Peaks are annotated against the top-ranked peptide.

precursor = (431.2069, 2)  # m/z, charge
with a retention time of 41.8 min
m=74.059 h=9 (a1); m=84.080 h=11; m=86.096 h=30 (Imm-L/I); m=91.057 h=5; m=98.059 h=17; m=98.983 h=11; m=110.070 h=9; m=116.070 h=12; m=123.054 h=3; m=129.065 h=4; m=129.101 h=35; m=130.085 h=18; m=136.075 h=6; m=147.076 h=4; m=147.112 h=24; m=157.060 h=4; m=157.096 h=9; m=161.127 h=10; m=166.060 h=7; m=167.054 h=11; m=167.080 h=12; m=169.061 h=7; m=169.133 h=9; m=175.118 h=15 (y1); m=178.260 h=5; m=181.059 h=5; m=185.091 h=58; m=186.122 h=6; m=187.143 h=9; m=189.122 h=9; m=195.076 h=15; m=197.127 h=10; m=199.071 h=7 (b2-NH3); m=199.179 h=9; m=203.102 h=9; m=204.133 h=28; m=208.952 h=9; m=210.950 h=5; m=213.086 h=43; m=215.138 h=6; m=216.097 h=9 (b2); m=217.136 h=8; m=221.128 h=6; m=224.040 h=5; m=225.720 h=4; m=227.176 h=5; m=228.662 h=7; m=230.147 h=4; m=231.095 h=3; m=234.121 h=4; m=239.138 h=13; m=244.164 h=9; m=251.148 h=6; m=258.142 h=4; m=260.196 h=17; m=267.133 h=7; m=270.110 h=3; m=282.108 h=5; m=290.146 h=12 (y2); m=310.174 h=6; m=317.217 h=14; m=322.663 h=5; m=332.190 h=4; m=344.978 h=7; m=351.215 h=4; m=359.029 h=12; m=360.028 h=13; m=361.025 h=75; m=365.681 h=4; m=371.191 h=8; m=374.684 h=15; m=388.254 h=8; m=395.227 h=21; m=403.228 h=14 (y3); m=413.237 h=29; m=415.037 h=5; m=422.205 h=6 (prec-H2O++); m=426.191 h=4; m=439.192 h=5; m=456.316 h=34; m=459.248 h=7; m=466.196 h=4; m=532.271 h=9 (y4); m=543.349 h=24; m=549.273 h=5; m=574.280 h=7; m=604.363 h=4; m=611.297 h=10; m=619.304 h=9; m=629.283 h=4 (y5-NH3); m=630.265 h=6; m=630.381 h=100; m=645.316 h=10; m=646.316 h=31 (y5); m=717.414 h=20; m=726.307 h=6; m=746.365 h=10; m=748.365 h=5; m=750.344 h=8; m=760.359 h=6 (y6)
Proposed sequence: TNNELDR [90%]
Modified residues: none
Molecular formula: C33H56N12O15
Calculated mass: 860.3988 Da
Stretches of unproven order: none

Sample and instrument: Recorded for this sample: organism: Saccharomyces cerevisiae. The proteins underwent trypsin digestion. Tandem mass spectra were obtained by HCD.